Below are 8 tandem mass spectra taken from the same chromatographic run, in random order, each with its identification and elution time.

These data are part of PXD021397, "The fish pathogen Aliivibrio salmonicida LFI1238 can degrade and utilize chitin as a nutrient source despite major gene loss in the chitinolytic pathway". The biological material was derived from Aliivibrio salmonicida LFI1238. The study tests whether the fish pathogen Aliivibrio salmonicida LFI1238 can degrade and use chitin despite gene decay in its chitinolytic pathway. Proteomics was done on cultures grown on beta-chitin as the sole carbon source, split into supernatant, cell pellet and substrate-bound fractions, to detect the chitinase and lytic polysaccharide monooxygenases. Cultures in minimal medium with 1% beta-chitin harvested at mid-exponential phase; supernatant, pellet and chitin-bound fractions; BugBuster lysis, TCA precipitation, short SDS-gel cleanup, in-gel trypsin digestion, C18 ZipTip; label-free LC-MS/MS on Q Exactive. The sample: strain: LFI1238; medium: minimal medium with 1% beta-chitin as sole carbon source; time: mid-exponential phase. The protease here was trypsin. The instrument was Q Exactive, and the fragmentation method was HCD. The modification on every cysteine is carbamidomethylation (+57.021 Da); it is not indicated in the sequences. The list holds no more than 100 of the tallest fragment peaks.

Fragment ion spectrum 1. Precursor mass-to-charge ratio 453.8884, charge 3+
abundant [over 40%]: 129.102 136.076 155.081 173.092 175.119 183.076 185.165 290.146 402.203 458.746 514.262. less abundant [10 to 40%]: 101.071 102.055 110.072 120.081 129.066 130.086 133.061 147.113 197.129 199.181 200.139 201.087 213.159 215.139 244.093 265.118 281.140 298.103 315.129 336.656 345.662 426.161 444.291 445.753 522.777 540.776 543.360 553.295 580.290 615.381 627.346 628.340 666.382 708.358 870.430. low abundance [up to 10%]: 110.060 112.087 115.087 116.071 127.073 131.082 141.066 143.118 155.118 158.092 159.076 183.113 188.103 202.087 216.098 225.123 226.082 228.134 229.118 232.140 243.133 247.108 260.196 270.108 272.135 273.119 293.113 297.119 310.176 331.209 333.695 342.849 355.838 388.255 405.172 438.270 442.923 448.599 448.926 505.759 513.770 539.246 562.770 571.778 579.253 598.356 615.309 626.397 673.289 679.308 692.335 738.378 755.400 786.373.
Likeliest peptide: EADQLLERDDR (99%)
Annotation: {"101.071": "Q immonium", "102.055": "a1", "112.087": "R-NH3 immonium", "158.092": "y1-NH3", "173.092": "a2", "175.119": "y1", "183.076": "b2-H2O", "201.087": "b2", "215.139": "LE-CO internal", "216.098": "DQ-CO internal", "225.123": "LE-H2O internal", "243.133": "LE internal", "244.093": "DQ internal", "272.135": "y2-H2O", "273.119": "y2-NH3", "281.140": "y4++", "290.146": "y2", "298.103": "b3-H2O", "315.129": "ADQ internal", "336.656": "y5-H2O++", "345.662": "y5++", "402.203": "y6++", "405.172": "y3", "426.161": "b4-H2O", "458.746": "y7++", "513.770": "y8-H2O++", "514.262": "y8-NH3++", "522.777": "y8++", "539.246": "b5-H2O", "571.778": "y9-NH3++", "580.290": "y9++", "673.289": "y5-NH3", "786.373": "y6-NH3"}
Eluted at 15.9 min

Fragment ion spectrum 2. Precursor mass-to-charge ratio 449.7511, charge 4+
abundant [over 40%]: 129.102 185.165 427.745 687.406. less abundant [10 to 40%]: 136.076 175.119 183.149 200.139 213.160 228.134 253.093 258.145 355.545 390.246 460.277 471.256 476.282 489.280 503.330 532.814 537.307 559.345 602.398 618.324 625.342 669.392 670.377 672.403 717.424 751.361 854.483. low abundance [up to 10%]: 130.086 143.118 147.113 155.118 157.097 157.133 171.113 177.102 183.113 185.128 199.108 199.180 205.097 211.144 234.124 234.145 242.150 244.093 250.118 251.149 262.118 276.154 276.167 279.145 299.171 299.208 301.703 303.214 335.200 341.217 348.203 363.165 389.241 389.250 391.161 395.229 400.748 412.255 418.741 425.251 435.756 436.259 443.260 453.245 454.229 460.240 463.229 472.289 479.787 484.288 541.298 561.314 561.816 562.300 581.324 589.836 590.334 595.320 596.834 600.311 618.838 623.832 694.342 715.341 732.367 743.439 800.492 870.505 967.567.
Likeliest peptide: KVAGDFNPIHDVISKR (99%)
Annotation: {"175.119": "y1", "211.144": "b2-NH3", "228.134": "VAG internal", "244.093": "AGD internal", "299.208": "b3", "301.703": "y5++", "303.214": "y2", "348.203": "PIH internal", "355.545": "y9+++", "390.246": "y3", "391.161": "AGDF internal", "418.741": "y7-H2O++", "427.745": "y7++", "443.260": "a5", "453.245": "b5-H2O", "454.229": "b5-NH3", "463.229": "PIHD internal", "471.256": "b5", "484.288": "y8++", "503.330": "y4", "532.814": "y9++", "541.298": "b15+++", "562.300": "PIHDV internal", "581.324": "y10-NH3++", "589.836": "y10++", "600.311": "b6-H2O", "602.398": "y5", "618.324": "b6", "715.341": "b7-NH3", "717.424": "y6", "732.367": "b7", "854.483": "y7", "967.567": "y8"}
Eluted at 21.7 min

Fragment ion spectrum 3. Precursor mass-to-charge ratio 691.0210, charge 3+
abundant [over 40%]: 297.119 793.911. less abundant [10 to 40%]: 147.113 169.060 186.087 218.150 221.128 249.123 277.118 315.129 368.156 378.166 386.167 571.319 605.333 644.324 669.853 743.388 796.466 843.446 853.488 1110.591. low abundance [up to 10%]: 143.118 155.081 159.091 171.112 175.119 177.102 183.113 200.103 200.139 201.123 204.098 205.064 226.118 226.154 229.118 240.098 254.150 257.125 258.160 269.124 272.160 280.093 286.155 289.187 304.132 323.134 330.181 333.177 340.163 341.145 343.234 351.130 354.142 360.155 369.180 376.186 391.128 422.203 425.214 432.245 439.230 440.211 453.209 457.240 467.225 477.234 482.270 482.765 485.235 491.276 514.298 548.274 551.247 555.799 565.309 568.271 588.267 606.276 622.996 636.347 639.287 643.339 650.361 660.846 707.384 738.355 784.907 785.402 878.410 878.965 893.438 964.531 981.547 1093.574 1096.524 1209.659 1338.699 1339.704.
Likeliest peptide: EGQAVTFEVEQGPKGPQAAK (99%)
Annotation: {"143.118": "AV-CO internal", "147.113": "y1", "155.081": "GP internal", "169.060": "b2-H2O", "171.112": "AV internal", "186.087": "GQ internal", "200.103": "QA internal", "200.139": "y2-H2O", "201.123": "y2-NH3", "218.150": "y2", "221.128": "TF-CO internal", "226.118": "PQ internal", "226.154": "PK internal", "229.118": "EV internal", "249.123": "TF internal", "257.125": "GQA internal", "272.160": "y3-NH3", "277.118": "FE internal", "289.187": "y3", "297.119": "b3-H2O", "315.129": "b3", "360.155": "TFE-H2O internal", "368.156": "b4-H2O", "376.186": "FEV internal", "378.166": "TFE internal", "386.167": "b4", "457.240": "a5", "467.225": "b5-H2O", "477.234": "VTFE internal", "482.765": "y10-NH3++", "485.235": "b5", "491.276": "y10++", "514.298": "y5", "555.799": "y11++", "568.271": "b6-H2O", "571.319": "y6", "605.333": "y12++", "660.846": "y13-H2O++", "669.853": "y13++", "743.388": "y14++", "784.907": "y15-H2O++", "785.402": "y15-NH3++", "793.911": "y15++", "796.466": "y8", "843.446": "y16++", "853.488": "y9", "878.965": "y17++", "981.547": "y10", "1110.591": "y11", "1209.659": "y12", "1338.699": "y13", "1339.704": "y13 isotope"}
Eluted at 21.1 min

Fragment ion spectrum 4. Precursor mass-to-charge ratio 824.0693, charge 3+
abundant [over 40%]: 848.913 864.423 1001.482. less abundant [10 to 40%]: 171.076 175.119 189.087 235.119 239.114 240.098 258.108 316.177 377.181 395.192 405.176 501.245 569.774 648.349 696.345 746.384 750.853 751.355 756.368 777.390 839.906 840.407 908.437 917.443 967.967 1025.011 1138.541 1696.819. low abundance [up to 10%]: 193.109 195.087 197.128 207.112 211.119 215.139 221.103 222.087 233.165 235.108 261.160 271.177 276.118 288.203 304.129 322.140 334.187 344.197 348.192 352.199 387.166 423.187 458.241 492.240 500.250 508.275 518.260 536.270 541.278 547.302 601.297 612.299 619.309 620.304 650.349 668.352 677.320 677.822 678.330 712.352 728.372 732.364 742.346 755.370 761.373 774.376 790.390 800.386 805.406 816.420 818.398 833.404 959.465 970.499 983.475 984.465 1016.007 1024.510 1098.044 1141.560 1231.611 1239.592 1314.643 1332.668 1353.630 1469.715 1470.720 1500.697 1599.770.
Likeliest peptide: TSSFLTHPVFNTHHSETQMLR (99%)
Annotation: {"171.076": "b2-H2O", "175.119": "y1", "189.087": "b2", "197.128": "PV internal", "207.112": "SF-CO internal", "211.119": "TH-CO internal", "215.139": "LT internal", "221.103": "TH-H2O internal", "233.165": "FL-CO internal", "235.108": "SF internal", "235.119": "HP internal", "239.114": "TH internal", "258.108": "b3-H2O", "261.160": "FL internal", "271.177": "y2-NH3", "276.118": "b3", "288.203": "y2", "304.129": "SSF-H2O internal", "322.140": "SSF internal", "334.187": "HPV internal", "344.197": "PVF internal", "348.192": "SFL internal", "352.199": "LTH internal", "395.192": "a4", "405.176": "b4-H2O", "423.187": "b4", "458.241": "PVFN internal", "492.240": "y8-H2O++", "501.245": "y8++", "508.275": "a5", "518.260": "b5-H2O", "536.270": "b5", "547.302": "y4", "569.774": "y9++", "619.309": "b6-H2O", "620.304": "y10++", "648.349": "y5", "677.320": "y11++", "677.822": "y11++ isotope", "678.330": "y11++ 2nd isotope", "696.345": "PVFNTH internal", "732.364": "y18+++", "742.346": "y12-NH3++", "746.384": "a7", "750.853": "y12++", "751.355": "y12++ isotope", "756.368": "b7-H2O", "761.373": "y19+++", "774.376": "b7", "777.390": "y6", "790.390": "y20+++", "800.386": "y13++", "818.398": "precursor-NH3+++", "839.906": "y14-H2O++", "840.407": "y14-NH3++", "848.913": "y14++", "864.423": "y7", "908.437": "y15-H2O++", "917.443": "y15++", "967.967": "y16++", "970.499": "b9", "983.475": "y8-H2O", "1001.482": "y8", "1024.510": "y17++", "1025.011": "y17++ isotope", "1098.044": "y18++", "1138.541": "y9", "1141.560": "y19++", "1231.611": "b11", "1239.592": "y10", "1314.643": "b12-H2O", "1332.668": "b12", "1353.630": "y11", "1469.715": "b13", "1470.720": "b13 isotope", "1500.697": "y12", "1599.770": "y13", "1696.819": "y14"}
Eluted at 24.0 min

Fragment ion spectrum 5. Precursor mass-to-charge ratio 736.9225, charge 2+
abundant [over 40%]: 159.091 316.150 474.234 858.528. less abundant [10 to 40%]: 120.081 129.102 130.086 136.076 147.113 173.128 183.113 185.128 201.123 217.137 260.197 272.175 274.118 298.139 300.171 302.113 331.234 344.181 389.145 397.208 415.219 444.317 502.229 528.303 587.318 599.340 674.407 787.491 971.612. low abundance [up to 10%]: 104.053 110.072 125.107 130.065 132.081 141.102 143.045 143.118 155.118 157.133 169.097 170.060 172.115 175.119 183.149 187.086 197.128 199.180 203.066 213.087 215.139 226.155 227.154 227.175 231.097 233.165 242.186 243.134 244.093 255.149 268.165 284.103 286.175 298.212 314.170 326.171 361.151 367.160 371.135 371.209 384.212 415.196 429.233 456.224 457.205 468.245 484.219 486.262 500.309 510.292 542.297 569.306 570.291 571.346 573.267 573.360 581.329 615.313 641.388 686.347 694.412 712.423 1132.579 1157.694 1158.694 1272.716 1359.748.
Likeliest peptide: LSDWIAITELALK (99%)
Annotation: {"129.102": "y1-H2O", "130.086": "y1-NH3", "147.113": "y1", "157.133": "IA-CO internal", "159.091": "W immonium", "173.128": "a2", "183.113": "b2-H2O", "185.128": "IA internal", "197.128": "IT-H2O internal", "201.123": "b2", "203.066": "SD internal", "213.087": "TE-H2O internal", "215.139": "IT internal", "231.097": "TE internal", "242.186": "y2-H2O", "243.134": "EL internal", "260.197": "y2", "268.165": "AIT-H2O internal", "272.175": "WI-CO internal", "274.118": "DW-CO internal", "286.175": "AIT internal", "298.139": "b3-H2O", "298.212": "IAI internal", "300.171": "WI internal", "302.113": "DW internal", "314.170": "ELA internal", "316.150": "b3", "326.171": "ITE-H2O internal", "331.234": "y3", "344.181": "ITE internal", "371.135": "SDW-H2O internal", "371.209": "WIA internal", "389.145": "SDW internal", "415.196": "DWI internal", "415.219": "AITE internal", "444.317": "y4", "474.234": "a4", "484.219": "b4-H2O", "502.229": "b4", "573.360": "y5", "587.318": "a5", "615.313": "b5", "674.407": "y6", "686.347": "b6", "787.491": "y7", "858.528": "y8", "971.612": "y9", "1157.694": "y10", "1158.694": "y10 isotope", "1272.716": "y11", "1359.748": "y12"}
Eluted at 60.1 min

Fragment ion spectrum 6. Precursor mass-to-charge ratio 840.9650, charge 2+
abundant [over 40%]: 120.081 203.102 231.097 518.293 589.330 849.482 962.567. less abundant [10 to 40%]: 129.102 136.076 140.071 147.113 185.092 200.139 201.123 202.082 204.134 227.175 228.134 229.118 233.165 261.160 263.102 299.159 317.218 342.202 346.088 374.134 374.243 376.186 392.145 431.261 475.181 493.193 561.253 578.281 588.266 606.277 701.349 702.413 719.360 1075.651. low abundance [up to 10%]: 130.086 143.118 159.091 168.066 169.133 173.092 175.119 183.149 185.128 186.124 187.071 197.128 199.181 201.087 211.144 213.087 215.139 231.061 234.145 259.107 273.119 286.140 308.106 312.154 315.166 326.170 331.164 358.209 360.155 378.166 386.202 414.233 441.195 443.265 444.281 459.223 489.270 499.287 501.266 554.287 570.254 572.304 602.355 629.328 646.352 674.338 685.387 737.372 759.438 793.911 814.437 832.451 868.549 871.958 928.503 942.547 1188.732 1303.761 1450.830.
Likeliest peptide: TEFDLLLFLASNLGK (99%)
Annotation: {"120.081": "F immonium", "129.102": "y1-H2O", "130.086": "y1-NH3", "147.113": "y1", "185.128": "LA internal", "186.124": "y2-H2O", "199.181": "LL-CO internal", "200.139": "NL-CO internal", "201.123": "DL-CO internal", "202.082": "SN internal", "203.102": "a2", "204.134": "y2", "213.087": "b2-H2O", "227.175": "LL internal", "228.134": "NL internal", "229.118": "DL internal", "231.097": "b2", "233.165": "LF-CO internal", "261.160": "LF internal", "263.102": "FD internal", "273.119": "ASN internal", "315.166": "SNL internal", "317.218": "y3", "342.202": "DLL internal", "360.155": "b3-H2O", "374.134": "EFD-H2O internal", "374.243": "LLF internal", "376.186": "FDL internal", "378.166": "b3", "386.202": "LASN internal", "392.145": "EFD internal", "414.233": "y4-NH3", "431.261": "y4", "475.181": "b4-H2O", "489.270": "FDLL internal", "493.193": "b4", "501.266": "y5-NH3", "518.293": "y5", "572.304": "y6-NH3", "578.281": "a5", "588.266": "b5-H2O", "589.330": "y6", "606.277": "b5", "685.387": "y7-NH3", "701.349": "b6-H2O", "702.413": "y7", "719.360": "b6", "814.437": "b7-H2O", "832.451": "b7", "849.482": "y8", "962.567": "y9", "1075.651": "y10", "1188.732": "y11", "1303.761": "y12", "1450.830": "y13"}
Eluted at 77.4 min

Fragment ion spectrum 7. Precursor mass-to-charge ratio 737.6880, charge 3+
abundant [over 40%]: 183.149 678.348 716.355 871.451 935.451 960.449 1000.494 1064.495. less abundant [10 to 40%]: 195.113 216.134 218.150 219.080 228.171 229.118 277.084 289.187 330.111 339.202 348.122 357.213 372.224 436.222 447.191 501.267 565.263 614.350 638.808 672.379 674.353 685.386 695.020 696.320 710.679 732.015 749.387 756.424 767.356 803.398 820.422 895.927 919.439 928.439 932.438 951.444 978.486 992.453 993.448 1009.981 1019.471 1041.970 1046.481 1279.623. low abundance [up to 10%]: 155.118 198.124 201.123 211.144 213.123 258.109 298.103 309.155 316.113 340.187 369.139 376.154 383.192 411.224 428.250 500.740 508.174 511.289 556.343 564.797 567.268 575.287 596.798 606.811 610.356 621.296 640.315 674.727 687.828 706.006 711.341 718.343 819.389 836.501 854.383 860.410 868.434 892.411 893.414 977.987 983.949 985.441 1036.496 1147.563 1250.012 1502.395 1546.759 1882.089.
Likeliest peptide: KVEAM[Oxidation]VEESKEDAAIEM[Oxidation]AAK (99%)
Annotation: {"198.124": "SK-H2O internal", "201.123": "y2-NH3", "211.144": "b2-NH3", "216.134": "SK internal", "218.150": "y2", "219.080": "AM[Oxidation] internal", "228.171": "b2", "229.118": "VE internal", "258.109": "DAA internal", "277.084": "EM[Oxidation] internal", "289.187": "y3", "298.103": "EDA-H2O internal", "316.113": "EDA internal", "330.111": "EAM[Oxidation]-H2O internal", "339.202": "b3-H2O", "340.187": "b3-NH3", "348.122": "EAM[Oxidation] internal", "357.213": "b3", "372.224": "y4-CH4SO", "376.154": "M[Oxidation]VE internal", "411.224": "b4-NH3", "428.250": "b4", "436.222": "y4", "447.191": "VEAM[Oxidation] internal", "501.267": "y5-CH4SO", "511.289": "b5-CH4SO", "564.797": "y11-CH4SO++", "565.263": "y5", "575.287": "b5", "596.798": "y11++", "610.356": "b6-CH4SO", "614.350": "y6-CH4SO", "638.808": "b11++", "640.315": "y12++", "674.353": "b6", "678.348": "y6", "685.386": "y7-CH4SO", "696.320": "b12++", "716.355": "precursor-CH4SO+++", "732.015": "precursor-NH3+++", "749.387": "y7", "756.424": "y8-CH4SO", "767.356": "b14++", "803.398": "b7", "820.422": "y8", "860.410": "y16-CH4SO++", "871.451": "y9-CH4SO", "892.411": "y16++", "932.438": "b8", "935.451": "y9", "960.449": "y18-CH4SO++", "992.453": "y18++", "1000.494": "y10-CH4SO", "1019.471": "b9", "1046.481": "y10-H2O", "1064.495": "y10", "1147.563": "b10", "1279.623": "y12"}
Eluted at 17.0 min

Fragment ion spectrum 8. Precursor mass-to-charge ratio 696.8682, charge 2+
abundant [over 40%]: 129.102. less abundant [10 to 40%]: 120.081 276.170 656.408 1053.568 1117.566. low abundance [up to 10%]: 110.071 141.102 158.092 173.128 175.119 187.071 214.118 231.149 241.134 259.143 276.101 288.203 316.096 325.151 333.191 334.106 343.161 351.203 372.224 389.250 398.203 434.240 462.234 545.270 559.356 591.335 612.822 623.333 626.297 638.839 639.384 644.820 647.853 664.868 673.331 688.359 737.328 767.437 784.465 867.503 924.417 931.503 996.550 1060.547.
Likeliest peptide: FKGEM[Oxidation]QPGITLR (99%)
Annotation: {"120.081": "F immonium", "158.092": "y1-NH3", "175.119": "y1", "187.071": "GE internal", "259.143": "b2-NH3", "276.101": "M[Oxidation]Q internal", "276.170": "b2", "288.203": "y2", "316.096": "GEM[Oxidation]-H2O internal", "333.191": "b3", "334.106": "GEM[Oxidation] internal", "372.224": "y3-NH3", "389.250": "y3", "434.240": "a4", "462.234": "b4", "545.270": "b5-CH4SO", "559.356": "y5", "591.335": "y11-CH4SO++", "623.333": "y11++", "639.384": "y6-NH3", "656.408": "y6", "664.868": "precursor-CH4SO++", "673.331": "b6-CH4SO", "688.359": "precursor-NH3++", "737.328": "b6", "767.437": "y7-NH3", "784.465": "y7", "867.503": "y8-CH4SO", "931.503": "y8", "996.550": "y9-CH4SO", "1053.568": "y10-CH4SO", "1060.547": "y9", "1117.566": "y10"}
Eluted at 18.4 min